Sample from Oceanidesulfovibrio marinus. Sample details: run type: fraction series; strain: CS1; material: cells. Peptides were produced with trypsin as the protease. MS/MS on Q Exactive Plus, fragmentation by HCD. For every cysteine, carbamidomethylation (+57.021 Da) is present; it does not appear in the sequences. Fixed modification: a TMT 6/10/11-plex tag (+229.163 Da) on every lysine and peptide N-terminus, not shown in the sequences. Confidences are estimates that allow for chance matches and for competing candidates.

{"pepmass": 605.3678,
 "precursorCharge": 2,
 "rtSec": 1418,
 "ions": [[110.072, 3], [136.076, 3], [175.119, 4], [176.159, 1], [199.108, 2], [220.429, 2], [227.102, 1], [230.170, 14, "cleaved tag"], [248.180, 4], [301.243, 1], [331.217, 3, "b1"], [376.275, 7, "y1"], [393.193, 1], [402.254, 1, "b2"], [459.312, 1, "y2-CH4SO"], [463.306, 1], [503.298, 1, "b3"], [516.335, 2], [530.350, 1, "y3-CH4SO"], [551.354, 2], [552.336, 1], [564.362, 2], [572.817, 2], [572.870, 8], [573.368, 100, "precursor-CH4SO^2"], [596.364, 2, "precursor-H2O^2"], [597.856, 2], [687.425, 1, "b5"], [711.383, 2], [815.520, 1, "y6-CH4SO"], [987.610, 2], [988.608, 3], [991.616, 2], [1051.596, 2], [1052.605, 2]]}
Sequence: TATLAM(ox)K
Chance of being right: 0.90
Monoisotopic mass: 1208.7204 Da
Cleavages seen: 5 of 6
Order not fixed by the main ion series: L4-A5